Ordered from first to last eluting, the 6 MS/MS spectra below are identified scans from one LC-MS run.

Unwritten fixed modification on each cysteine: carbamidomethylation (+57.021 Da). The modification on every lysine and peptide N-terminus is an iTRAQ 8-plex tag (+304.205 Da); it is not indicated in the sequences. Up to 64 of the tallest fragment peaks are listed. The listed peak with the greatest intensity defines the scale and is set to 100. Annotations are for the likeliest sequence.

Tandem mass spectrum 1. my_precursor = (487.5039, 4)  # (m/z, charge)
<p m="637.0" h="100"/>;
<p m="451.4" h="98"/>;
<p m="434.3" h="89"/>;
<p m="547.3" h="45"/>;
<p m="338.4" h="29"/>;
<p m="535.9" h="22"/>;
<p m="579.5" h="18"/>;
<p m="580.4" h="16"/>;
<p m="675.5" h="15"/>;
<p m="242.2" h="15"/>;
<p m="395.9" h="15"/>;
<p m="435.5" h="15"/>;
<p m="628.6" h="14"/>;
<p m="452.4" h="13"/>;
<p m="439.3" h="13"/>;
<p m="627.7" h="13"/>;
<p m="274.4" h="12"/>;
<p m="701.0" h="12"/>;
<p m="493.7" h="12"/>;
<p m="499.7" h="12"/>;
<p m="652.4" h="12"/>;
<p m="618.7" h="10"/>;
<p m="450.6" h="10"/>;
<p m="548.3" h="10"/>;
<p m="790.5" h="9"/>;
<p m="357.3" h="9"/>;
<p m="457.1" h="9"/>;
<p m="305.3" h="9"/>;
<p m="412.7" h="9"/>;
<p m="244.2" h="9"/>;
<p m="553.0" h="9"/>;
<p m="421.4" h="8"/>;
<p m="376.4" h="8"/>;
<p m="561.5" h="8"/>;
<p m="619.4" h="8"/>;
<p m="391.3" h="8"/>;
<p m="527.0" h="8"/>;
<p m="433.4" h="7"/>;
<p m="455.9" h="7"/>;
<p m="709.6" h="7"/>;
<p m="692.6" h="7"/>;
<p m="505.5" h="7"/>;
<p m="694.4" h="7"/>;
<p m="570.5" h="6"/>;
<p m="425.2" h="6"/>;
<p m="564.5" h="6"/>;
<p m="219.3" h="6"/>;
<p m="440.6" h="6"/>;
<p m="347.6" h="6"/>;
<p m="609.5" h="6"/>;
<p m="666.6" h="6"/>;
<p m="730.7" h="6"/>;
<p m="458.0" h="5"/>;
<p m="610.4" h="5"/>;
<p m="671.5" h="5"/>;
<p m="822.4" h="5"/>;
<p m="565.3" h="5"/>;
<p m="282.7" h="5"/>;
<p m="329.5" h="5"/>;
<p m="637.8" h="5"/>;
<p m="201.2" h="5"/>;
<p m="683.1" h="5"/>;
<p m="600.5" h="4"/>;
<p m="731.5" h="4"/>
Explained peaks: y4^2 = 421.4, y1-18 = 433.4, b1 = 434.3, b1 M+1 = 435.5, b5^2 = 439.3, y1 = 451.4, y1 M+1 = 452.4, y6^2 = 535.9, b2 = 547.3, b2 M+1 = 548.3, y7^2 = 579.5, b8^2 = 627.7, y8^2 = 637.0, b3 = 675.5, y3 = 694.4, y9^2 = 701.0, b4 = 790.5
Leading candidate: ELQDSTQM[Oxidation]NEK
Confidence: 99%
Formula: C66[13C]14H135N21[15N]2O30S
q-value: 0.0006
Residues whose order the peaks leave open: T6-Q7, N9-E10

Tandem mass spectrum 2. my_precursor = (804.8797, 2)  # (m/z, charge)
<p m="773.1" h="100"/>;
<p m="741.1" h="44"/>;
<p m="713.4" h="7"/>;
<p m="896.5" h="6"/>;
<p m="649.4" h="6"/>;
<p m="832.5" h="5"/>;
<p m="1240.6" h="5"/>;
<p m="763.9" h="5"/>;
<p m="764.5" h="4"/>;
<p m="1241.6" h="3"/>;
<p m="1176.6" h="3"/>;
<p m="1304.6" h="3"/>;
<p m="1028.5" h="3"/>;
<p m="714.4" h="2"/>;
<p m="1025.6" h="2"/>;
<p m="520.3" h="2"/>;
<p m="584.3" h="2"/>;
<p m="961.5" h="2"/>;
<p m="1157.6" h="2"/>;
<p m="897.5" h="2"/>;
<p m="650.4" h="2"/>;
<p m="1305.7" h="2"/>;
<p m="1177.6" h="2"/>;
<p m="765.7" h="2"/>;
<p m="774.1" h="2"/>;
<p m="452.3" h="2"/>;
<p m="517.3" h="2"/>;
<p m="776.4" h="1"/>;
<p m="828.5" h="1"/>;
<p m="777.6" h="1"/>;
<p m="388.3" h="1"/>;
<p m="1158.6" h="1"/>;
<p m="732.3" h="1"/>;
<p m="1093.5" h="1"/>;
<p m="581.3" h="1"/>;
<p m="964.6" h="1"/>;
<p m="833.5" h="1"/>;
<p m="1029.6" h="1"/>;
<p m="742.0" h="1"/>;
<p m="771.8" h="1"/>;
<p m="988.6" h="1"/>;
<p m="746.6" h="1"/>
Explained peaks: y4 = 584.3, y5 = 713.4, y5 M+1 = 714.4, b4-17 = 764.5, b4-17 M+1 = 765.7, b5 = 896.5, b5 M+1 = 897.5, b6 = 1025.6, y8 = 1028.5, y8 M+1 = 1029.6, y9 = 1157.6, y9 M+1 = 1158.6
Leading candidate: M[Oxidation]ESIDEYM[Oxidation]VR
Confidence: 90%
Formula: C60[13C]7H109N16[15N]O24S2
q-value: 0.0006
Protein: Nucleolar and spindle associated protein 1 (Nusap1, D4AAK2)
Residues whose order the peaks leave open: S3-D5, Y7-R10

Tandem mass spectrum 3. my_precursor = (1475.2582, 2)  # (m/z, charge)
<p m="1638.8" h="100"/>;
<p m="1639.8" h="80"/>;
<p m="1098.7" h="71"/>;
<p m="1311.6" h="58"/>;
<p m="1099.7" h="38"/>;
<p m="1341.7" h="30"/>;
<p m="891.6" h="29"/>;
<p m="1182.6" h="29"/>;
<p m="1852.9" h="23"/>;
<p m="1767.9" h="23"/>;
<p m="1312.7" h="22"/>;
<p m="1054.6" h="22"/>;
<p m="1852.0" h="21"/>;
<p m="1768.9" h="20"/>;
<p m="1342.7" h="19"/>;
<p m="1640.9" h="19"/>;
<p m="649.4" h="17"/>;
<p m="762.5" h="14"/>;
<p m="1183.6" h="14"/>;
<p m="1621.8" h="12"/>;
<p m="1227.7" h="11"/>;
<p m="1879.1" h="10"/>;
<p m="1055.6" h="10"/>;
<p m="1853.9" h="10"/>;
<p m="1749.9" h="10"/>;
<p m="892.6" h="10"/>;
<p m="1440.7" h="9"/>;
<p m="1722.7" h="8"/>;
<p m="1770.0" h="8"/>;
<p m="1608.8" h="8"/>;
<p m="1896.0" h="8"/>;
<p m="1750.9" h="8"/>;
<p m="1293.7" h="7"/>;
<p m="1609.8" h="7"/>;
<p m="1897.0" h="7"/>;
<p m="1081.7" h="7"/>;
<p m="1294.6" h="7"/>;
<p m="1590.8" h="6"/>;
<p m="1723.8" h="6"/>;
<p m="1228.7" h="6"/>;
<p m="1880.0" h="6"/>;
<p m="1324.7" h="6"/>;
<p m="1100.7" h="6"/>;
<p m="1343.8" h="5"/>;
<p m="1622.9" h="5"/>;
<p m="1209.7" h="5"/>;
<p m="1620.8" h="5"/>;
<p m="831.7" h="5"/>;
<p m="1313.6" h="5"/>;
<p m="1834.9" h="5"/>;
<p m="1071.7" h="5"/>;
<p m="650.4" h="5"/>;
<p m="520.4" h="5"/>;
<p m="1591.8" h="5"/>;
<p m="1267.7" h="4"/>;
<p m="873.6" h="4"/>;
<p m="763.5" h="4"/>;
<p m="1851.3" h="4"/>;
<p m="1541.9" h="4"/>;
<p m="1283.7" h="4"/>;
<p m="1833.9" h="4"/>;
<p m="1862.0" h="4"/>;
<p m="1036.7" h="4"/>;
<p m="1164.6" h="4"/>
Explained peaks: b2 = 520.4, b3 = 649.4, b3 M+1 = 650.4, b4 = 762.5, b4 M+1 = 763.5, y7 = 831.7, b5-18 = 873.6, b5 = 891.6, b5 M+1 = 892.6, b6-18 = 1036.7, b6 = 1054.6, b6 M+1 = 1055.6, y10-17 = 1081.7, y10 = 1098.7, y10 M+1 = 1099.7, b7-18 = 1164.6, b7 = 1182.6, b7 M+1 = 1183.6, y11-18 = 1209.7, y11 = 1227.7, y11 M+1 = 1228.7, a8 = 1283.7, b8-18 = 1293.7, b8 = 1311.6, b8 M+1 = 1312.7, y12-17 = 1324.7, y12 = 1341.7, y12 M+1 = 1342.7, y13 = 1440.7, y14 = 1541.9, b11-18 = 1590.8, b11 = 1608.8, b11 M+1 = 1609.8, y15-17 = 1621.8, y15-17 M+1 = 1622.9, y15 = 1638.8, y15 M+1 = 1639.8, b12 = 1722.7, b12 M+1 = 1723.8, y16-18 = 1749.9, y16 = 1767.9, y16 M+1 = 1768.9, b13-18 = 1833.9, b13-17 = 1834.9, b13 = 1852.0, b13 M+1 = 1852.9, y17-17 = 1879.1, y17-17 M+1 = 1880.0, y17 = 1896.0, y17 M+1 = 1897.0
Leading candidate: TNEIEYQEPTVNEPGLNTTLQVR
Confidence: 99%
Formula: C120[13C]7H205N34[15N]O45
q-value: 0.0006
Protein: Calcium uptake protein 2, mitochondrial (Micu2, F1LMJ8)
Residues whose order the peaks leave open: T1-N2, P14-L16, N17-R23

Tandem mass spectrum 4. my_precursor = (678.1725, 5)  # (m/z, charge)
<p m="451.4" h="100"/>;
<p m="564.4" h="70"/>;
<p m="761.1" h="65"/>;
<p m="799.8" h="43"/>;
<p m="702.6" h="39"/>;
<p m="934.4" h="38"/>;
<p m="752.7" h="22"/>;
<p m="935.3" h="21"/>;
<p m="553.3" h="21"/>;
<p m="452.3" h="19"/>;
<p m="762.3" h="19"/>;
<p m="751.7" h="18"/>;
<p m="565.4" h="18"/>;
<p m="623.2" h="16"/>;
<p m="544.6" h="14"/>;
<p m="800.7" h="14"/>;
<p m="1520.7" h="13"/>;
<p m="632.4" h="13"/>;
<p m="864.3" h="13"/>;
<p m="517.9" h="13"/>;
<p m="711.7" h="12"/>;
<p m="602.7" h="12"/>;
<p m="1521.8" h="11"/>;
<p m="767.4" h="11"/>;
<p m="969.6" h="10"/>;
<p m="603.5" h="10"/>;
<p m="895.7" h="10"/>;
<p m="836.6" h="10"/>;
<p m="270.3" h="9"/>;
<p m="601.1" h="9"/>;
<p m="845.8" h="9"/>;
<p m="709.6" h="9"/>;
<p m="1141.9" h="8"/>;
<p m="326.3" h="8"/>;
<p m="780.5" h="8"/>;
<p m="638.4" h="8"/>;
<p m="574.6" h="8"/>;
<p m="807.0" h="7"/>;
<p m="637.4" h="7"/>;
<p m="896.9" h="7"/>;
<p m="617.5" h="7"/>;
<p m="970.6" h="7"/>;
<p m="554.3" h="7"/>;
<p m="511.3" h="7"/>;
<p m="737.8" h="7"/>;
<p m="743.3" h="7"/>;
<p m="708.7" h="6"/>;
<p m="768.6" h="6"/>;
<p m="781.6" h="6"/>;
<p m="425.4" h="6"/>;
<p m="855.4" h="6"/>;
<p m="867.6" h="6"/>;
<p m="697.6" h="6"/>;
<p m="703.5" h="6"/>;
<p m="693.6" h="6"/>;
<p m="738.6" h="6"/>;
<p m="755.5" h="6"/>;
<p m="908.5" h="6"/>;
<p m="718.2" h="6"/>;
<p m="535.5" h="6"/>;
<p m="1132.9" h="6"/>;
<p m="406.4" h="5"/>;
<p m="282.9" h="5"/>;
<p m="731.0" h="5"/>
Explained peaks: y2^2 = 282.9, b1 = 406.4, y1 = 451.4, y1 M+1 = 452.3, y7^2 = 544.6, b2 = 553.3, b2 M+1 = 554.3, y2 = 564.4, y2 M+1 = 565.4, y8^2 = 601.1, b8^2 = 632.4, a3 = 638.4, b11^2 = 761.1, b4 = 767.4, b4 M+1 = 768.6, y12^2 = 799.8, b14^2 = 895.7, y15^2 = 934.4, b6 = 969.6, b6 M+1 = 970.6, b19-18^2 = 1141.9, b11 = 1520.7, b11 M+1 = 1521.8
Leading candidate: TFITSDFM[Oxidation]TGVPATPGNEIPVEVVLK
Confidence: 90%
Formula: C140[13C]14H248N34[15N]2O46S
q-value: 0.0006
Protein: GMP synthase [glutamine-hydrolyzing] (Gmps, Q4V7C6)
Residues whose order the peaks leave open: I3-T4, S5-D6, F7-M8, T9-V11, P12-T14, P15-E18, P20-V24

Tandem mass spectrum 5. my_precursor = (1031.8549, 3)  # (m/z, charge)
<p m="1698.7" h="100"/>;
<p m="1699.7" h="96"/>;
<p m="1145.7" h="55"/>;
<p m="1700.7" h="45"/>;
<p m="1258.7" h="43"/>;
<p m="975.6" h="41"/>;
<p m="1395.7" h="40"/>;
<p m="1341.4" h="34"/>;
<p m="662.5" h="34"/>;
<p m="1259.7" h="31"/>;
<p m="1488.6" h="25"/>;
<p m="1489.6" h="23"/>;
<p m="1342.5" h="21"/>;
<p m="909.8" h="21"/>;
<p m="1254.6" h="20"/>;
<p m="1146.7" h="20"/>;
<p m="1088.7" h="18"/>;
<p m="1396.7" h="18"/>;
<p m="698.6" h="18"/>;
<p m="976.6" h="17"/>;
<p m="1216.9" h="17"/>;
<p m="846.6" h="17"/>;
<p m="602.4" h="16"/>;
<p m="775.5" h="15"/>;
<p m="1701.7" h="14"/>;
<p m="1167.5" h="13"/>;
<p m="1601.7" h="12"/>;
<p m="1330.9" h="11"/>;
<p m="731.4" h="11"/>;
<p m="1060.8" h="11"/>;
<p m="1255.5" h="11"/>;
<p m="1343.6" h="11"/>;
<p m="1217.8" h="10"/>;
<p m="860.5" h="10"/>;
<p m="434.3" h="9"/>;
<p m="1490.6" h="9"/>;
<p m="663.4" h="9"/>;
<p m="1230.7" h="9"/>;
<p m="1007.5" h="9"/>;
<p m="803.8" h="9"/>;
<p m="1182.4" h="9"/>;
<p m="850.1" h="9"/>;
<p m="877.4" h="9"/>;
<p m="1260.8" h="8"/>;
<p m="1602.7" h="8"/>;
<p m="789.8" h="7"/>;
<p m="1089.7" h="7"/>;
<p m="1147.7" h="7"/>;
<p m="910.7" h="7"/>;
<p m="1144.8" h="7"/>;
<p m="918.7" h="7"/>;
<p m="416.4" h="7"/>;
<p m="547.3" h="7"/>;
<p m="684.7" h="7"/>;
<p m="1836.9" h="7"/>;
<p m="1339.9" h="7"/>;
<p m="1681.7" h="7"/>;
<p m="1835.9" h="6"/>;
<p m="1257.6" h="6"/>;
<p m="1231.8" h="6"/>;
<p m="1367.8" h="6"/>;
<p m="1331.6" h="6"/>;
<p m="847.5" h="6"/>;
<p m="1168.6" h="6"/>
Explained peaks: y3 = 416.4, b1 = 434.3, b2 = 547.3, y5 = 602.4, b3 = 662.5, b3 M+1 = 663.4, b10^2 = 698.6, y6 = 731.4, b4 = 775.5, b12^2 = 803.8, b5 = 846.6, b5 M+1 = 847.5, y14^2 = 850.1, y7 = 860.5, b13^2 = 877.4, y15-18^2 = 909.8, y15^2 = 918.7, b6 = 975.6, b6 M+1 = 976.6, y8 = 1007.5, b7 = 1088.7, b7 M+1 = 1089.7, b8 = 1145.7, b8 M+1 = 1146.7, y9 = 1167.5, y9 M+1 = 1168.6, b18^2 = 1182.4, y21^2 = 1216.9, a9 = 1230.7, y10 = 1254.6, y10 M+1 = 1255.5, b9 = 1258.7, b9 M+1 = 1259.7, y23^2 or b21-18^2 = 1330.9, b21^2 = 1339.9, y11 = 1341.4, y11 M+1 = 1342.5, a10 = 1367.8, b10 = 1395.7, b10 M+1 = 1396.7, y12 = 1488.6, y12 M+1 = 1489.6, y13 = 1601.7, y13 M+1 = 1602.7, y14-17 = 1681.7, y14 = 1698.7, y14 M+1 = 1699.7, y15 = 1835.9, y15 M+1 = 1836.9
Leading candidate: ELDLAELGLHPLFSSCFEEGELQR
Confidence: 99%
Formula: C130[13C]7H213N34[15N]O44S
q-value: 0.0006
Protein: ATP-dependent RNA helicase DDX54 (Ddx54, D3ZHY6)
Residues whose order the peaks leave open: G20-E21, L22-R24

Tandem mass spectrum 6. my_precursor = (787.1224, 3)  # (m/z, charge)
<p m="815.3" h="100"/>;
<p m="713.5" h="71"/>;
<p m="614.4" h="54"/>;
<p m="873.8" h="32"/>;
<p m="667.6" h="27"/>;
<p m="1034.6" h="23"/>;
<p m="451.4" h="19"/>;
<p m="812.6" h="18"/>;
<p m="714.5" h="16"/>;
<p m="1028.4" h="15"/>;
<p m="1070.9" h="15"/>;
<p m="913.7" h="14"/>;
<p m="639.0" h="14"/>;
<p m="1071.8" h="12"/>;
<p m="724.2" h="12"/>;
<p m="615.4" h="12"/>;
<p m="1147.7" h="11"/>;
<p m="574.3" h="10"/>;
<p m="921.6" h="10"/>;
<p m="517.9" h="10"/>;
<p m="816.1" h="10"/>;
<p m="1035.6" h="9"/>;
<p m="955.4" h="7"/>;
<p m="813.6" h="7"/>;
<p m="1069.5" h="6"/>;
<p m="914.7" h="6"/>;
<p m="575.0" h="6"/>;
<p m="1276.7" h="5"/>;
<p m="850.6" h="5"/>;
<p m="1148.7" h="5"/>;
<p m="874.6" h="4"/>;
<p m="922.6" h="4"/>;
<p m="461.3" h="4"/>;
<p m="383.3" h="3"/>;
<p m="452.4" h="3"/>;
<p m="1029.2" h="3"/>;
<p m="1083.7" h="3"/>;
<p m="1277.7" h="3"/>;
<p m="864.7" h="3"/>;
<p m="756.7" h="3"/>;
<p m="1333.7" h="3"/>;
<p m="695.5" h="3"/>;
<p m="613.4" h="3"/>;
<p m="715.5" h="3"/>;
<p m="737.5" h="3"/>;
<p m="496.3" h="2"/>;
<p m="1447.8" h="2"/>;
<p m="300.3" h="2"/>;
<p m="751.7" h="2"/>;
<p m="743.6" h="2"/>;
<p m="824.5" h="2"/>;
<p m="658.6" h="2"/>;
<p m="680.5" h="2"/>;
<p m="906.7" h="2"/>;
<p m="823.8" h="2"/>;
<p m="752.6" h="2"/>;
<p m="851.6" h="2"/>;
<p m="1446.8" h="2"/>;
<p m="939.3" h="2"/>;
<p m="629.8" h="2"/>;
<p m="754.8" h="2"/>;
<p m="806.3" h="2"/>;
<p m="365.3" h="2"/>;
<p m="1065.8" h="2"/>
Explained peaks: y1 = 451.4, y1 M+1 = 452.4, b7^2 = 517.9, b8^2 = 574.3, y2 = 614.4, y2 M+1 = 615.4, b9^2 = 639.0, b10-18^2 = 658.6, b10^2 = 667.6, y3-18 = 695.5, y3 = 713.5, y3 M+1 = 714.5, b11^2 = 724.2, b4 = 737.5, y4 = 812.6, y4 M+1 = 813.6, b13-18^2 = 815.3, b5 = 850.6, b5 M+1 = 851.6, b14-18^2 = 864.7, b14^2 = 873.8, y5 = 913.7, y5 M+1 = 914.7, b6 = 921.6, b6 M+1 = 922.6, b7 = 1034.6, b7 M+1 = 1035.6, y7 = 1083.7, b8 = 1147.7, b8 M+1 = 1148.7, b9 = 1276.7, b9 M+1 = 1277.7, b10 = 1333.7, b11 = 1446.8
Leading candidate: TDSEIALLEGLTVVYK
Confidence: 99%
Formula: C93[13C]14H179N23[15N]2O33
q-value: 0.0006
Protein: Coatomer subunit zeta (Copz1, A0A8I6GK73)
Residues whose order the peaks leave open: T1-E4

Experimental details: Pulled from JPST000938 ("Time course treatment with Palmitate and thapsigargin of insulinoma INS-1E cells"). Sample origin: Rattus rattus. Sample conditions: material: INS-1E insulinoma cells; strain: INS-1E. The proteins had been digested by trypsin. Acquisition details: instrument LTQ Orbitrap Velos, fragmentation CID. Fragment m/z values are accurate only to about 0.5.